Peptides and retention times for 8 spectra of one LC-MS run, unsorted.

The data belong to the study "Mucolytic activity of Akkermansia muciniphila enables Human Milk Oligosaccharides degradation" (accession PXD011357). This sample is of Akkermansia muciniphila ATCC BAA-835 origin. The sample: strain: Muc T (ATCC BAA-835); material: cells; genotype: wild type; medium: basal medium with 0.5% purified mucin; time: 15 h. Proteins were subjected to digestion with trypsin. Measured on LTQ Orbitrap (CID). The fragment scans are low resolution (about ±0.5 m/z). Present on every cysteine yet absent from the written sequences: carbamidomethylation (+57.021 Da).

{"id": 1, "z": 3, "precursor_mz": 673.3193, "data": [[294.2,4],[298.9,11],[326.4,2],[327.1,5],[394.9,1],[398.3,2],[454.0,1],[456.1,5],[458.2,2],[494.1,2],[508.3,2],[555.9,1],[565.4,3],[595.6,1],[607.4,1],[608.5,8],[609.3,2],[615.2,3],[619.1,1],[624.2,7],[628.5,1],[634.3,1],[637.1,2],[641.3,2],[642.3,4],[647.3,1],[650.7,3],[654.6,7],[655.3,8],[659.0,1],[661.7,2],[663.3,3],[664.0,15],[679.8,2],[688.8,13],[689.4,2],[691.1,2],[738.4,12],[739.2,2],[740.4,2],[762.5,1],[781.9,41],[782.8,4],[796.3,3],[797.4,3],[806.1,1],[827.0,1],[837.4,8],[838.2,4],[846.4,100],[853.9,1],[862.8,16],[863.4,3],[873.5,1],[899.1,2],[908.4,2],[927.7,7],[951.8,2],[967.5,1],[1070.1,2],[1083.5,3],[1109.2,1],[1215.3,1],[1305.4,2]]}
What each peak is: {"294.2": "y2 +FK", "688.8": "y12++", "738.4": "y13++ +V", "781.9": "y14++ +S", "846.4": "y15++ +E", "327.1": "b2 +YY", "456.1": "b3 +E", "642.3": "b5 +SV", "664.0": "b11++", "862.8": "b15++", "837.4": "y15-H2O++", "655.3": "b11-H2O++", "796.3": "b14-H2O++", "298.9": "a2"}
Matches:
#1 YYESVEQEVEAPKGDFK: confident, 99%
Eluted at 26.8 min

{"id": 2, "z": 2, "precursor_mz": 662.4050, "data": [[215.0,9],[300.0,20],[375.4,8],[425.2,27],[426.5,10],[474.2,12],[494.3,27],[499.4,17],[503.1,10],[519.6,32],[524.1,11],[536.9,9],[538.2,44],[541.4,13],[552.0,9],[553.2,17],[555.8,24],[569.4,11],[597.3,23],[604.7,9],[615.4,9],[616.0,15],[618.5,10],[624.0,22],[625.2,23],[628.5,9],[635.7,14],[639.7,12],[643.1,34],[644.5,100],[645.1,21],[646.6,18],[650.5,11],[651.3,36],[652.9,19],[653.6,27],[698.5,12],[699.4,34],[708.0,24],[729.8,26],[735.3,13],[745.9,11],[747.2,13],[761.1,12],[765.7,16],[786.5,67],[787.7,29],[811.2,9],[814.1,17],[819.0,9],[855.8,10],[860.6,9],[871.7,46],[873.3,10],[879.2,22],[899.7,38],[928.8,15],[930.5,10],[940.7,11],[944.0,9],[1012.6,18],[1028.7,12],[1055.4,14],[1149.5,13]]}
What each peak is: {"375.4": "y3 +VTR", "474.2": "y4 +V", "699.4": "y7 +GPA", "786.5": "y8 +S", "899.7": "y9 +I", "1012.6": "y10 +I", "425.2": "b4", "538.2": "b5 +I", "625.2": "b6 +S", "1149.5": "b12", "653.6": "precursor-H2O++", "787.7": "y8 isotope"}
Matches:
#1 TPLIISGPAVVTR: confident, 99%
Eluted at 31.7 min

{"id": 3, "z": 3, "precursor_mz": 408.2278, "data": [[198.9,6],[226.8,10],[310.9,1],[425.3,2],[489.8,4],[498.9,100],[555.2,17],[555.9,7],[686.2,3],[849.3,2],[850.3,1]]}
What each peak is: {"686.2": "y6", "849.3": "y7 +Y", "498.9": "y8++ +F", "555.2": "y9++ +L", "226.8": "b2 +IL", "489.8": "y8-H2O++", "850.3": "y7 isotope"}
Matches:
#1 ILFYTGMIHK: confident, 99%
Eluted at 34.2 min

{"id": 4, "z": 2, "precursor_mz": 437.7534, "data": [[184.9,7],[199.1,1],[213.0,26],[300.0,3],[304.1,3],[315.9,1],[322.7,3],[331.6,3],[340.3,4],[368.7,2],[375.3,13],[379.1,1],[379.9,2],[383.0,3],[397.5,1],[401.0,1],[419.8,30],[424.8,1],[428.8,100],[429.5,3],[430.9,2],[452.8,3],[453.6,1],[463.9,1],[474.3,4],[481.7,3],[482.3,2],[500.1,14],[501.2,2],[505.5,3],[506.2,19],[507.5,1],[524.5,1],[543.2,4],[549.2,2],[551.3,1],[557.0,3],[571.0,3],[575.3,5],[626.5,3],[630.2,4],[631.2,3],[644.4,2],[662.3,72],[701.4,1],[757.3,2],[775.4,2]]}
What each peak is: {"304.1": "y2 +ER", "375.3": "y3 +A", "474.3": "y4 +V", "575.3": "y5 +T", "662.3": "y6 +S", "331.6": "y6++", "213.0": "b2 +VL", "300.0": "b3 +S", "500.1": "b5 +TV", "383.0": "b4-H2O", "482.3": "b5-H2O", "428.8": "precursor-H2O++", "501.2": "b5 isotope"}
Matches:
#1 VLSTVAER: confident, 99%
Eluted at 13.1 min

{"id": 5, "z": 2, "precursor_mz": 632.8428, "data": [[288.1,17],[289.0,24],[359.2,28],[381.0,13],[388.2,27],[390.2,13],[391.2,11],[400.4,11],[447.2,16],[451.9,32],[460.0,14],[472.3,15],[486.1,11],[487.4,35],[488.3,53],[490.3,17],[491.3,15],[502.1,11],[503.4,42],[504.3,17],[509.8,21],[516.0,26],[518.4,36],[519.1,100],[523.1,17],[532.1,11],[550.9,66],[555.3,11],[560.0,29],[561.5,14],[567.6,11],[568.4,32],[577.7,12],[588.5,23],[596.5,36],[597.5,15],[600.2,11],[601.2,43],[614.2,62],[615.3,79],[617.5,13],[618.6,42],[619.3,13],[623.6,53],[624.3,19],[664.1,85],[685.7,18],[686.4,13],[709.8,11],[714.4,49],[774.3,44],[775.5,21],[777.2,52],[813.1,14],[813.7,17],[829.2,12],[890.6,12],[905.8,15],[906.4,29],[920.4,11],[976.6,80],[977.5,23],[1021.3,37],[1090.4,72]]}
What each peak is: {"288.1": "y2 +LR", "359.2": "y3 +A", "488.3": "y4 +E", "601.2": "y5 +I", "714.4": "y6 +L", "976.6": "y8 +YV", "289.0": "b3 +AGC", "451.9": "b4 +Y", "664.1": "b6 +VL", "777.2": "b7 +I", "906.4": "b8 +E", "1090.4": "b10 +AL", "623.6": "precursor-H2O++"}
Matches:
#1 AGCYVLIEALR: confident, 99%
Eluted at 40.7 min

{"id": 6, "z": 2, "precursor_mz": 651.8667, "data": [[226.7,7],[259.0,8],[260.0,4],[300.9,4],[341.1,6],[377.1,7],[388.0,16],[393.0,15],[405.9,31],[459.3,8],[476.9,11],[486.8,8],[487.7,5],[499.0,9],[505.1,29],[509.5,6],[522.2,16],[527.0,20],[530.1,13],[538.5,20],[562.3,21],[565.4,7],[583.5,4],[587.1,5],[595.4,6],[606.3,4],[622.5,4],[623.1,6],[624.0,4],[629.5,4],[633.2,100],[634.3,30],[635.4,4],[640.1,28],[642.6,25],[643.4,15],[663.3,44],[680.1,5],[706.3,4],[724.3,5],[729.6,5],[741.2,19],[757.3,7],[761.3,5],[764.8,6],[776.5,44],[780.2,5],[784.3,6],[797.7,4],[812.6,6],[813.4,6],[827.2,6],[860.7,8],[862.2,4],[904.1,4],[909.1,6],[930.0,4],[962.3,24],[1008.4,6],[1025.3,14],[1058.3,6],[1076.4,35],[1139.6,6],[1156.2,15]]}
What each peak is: {"377.1": "y3 +VMK", "505.1": "y4 +Q", "562.3": "y5 +G", "663.3": "y6 +T", "776.5": "y7 +L", "962.3": "y8 +W", "1076.4": "y9 +N", "538.5": "y9++", "595.4": "y10++ +L", "341.1": "b3 +LLN", "527.0": "b4 +W", "640.1": "b5 +L", "741.2": "b6 +T", "1025.3": "b9 +GQV", "1156.2": "b10 +M", "1058.3": "y9-H2O", "623.1": "b5-NH3", "724.3": "b6-NH3", "780.2": "b7-H2O", "1008.4": "b9-NH3", "499.0": "a4", "642.6": "precursor-H2O++"}
Matches:
#1 LLNWLTGQVMK: confident, 99%
Eluted at 46.2 min

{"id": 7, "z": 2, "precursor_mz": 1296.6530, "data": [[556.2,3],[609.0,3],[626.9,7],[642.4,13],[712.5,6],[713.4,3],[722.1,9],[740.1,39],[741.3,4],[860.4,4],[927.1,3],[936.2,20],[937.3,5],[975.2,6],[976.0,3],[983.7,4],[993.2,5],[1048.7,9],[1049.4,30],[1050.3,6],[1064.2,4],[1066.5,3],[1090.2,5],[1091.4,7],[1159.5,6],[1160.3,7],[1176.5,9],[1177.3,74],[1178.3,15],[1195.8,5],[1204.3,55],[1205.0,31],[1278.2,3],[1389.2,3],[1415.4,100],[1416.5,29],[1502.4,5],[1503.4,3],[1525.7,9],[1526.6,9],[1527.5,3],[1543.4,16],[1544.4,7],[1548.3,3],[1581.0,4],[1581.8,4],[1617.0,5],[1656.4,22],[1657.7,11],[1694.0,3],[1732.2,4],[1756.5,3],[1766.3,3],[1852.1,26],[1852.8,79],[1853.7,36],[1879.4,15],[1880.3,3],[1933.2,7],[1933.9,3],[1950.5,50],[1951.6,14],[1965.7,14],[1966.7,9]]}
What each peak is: {"642.4": "y6", "860.4": "y8 +FA", "975.2": "y9 +D", "1090.2": "y10 +D", "1415.4": "y13 +PDL", "1543.4": "y14 +Q", "1656.4": "y15 +L", "1852.8": "y17 +PV", "1965.7": "y18 +L", "1091.4": "y20++ +SE", "1204.3": "y22++ +PE", "626.9": "b6", "740.1": "b7 +L", "936.2": "b9 +PV", "1049.4": "b10 +L", "1177.3": "b11 +Q", "1502.4": "b14 +PDL", "1950.5": "b18", "609.0": "b6-H2O", "722.1": "b7-H2O", "1159.5": "b11-H2O", "1160.3": "b11-NH3", "1933.9": "b18-NH3", "741.3": "b7 isotope", "937.3": "b9 isotope", "976.0": "y9 isotope", "1050.3": "b10 isotope", "1178.3": "b11 isotope", "1416.5": "y13 isotope", "1503.4": "b14 isotope", "1544.4": "y14 isotope", "1853.7": "y17 isotope", "1951.6": "b18 isotope", "1966.7": "y18 isotope"}
Matches:
#1 ALPESELPVLQPDLDDFAPTGDPR: confident, 99%
Eluted at 46.4 min

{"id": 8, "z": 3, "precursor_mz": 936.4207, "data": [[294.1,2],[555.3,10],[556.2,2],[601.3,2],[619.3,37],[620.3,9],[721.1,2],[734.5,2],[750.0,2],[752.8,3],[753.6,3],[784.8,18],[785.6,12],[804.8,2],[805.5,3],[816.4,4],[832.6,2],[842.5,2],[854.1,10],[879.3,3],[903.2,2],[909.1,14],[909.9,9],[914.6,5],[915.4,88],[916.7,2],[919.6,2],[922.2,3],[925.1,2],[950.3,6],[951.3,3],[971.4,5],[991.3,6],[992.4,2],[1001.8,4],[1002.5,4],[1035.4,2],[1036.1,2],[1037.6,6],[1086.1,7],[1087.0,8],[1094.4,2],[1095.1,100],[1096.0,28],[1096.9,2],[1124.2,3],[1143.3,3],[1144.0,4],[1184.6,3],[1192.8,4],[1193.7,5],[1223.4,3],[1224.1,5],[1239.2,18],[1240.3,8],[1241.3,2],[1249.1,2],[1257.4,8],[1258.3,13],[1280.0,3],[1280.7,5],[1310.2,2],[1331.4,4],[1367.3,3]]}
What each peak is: {"294.1": "y2 +M[+15.9949]K", "619.3": "y5 +PVE", "991.3": "y8 +WAD", "784.8": "y14++", "971.4": "y17++ +EED", "1035.4": "y18++ +K", "1223.4": "y21++ +CSE", "1280.0": "y22++ +I", "854.1": "y22+++", "1239.2": "b10", "909.1": "b16++", "1001.8": "b17++ +W", "1037.6": "b18++ +A", "1095.1": "b19++ +D", "1257.4": "b22++ +PVE", "992.4": "y8 isotope", "1240.3": "b10 isotope"}
Matches:
#1 TFICSEKEEDAGPTNHWADPVEM[+15.9949]K: confident, 99%
Eluted at 25.7 min